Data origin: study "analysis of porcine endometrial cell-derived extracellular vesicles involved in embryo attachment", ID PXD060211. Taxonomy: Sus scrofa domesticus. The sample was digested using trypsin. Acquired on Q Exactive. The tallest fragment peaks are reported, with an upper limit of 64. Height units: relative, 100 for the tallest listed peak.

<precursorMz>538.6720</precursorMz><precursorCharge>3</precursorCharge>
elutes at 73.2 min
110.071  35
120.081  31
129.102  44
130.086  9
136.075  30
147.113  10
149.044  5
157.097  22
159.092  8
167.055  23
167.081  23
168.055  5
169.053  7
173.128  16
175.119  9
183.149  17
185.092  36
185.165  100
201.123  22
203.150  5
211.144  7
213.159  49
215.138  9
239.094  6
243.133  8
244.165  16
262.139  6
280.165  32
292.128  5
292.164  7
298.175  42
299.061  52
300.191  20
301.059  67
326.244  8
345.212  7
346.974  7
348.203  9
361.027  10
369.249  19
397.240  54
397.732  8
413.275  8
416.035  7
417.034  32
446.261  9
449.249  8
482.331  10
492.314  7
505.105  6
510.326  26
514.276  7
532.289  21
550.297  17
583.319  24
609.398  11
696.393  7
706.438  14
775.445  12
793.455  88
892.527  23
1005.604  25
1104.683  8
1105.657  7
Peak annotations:
mz,ion
110.071,H immonium
129.102,y1-H2O
130.086,y1-NH3
147.113,y1
157.097,int. PS-CO
167.081,int. PS-H2O
173.128,int. SL-CO
183.149,int. LP-CO
185.092,int. PS
185.165,a2
201.123,int. SL
211.144,int. LP
213.159,b2
244.165,y2
280.165,int. LPS-H2O
292.164,y5^2
298.175,int. LPS
300.191,int. SLV
326.244,int. LVL
345.212,y3
348.203,int. PLH
369.249,a4
397.240,b4
413.275,int. SLVL
446.261,y4
449.249,int. PLHT
482.331,a5
492.314,b5-H2O
510.326,b5
550.297,int. PLHTT
583.319,y5
609.398,b6
696.393,y6
775.445,y7-H2O
793.455,y7
892.527,y8
1005.604,y9
1104.683,y10
Suggested sequence: VLPSLVLVPLHTTPK (near certain, 99%)
Modified residues: none | Elemental formula: C77H132N18O19 | Theoretical neutral mass: 1612.9916 Da | Share of listed intensity explained: 69% | Bond coverage: 12 of 14 | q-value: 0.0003 | From protein: Deoxyribonuclease-1-like 1 (DNASE1L1, Q2QDF0) | Protein positions: 149-163 | Organism: Sus scrofa | Order not shown by the fragments: V1-L2, P3-S4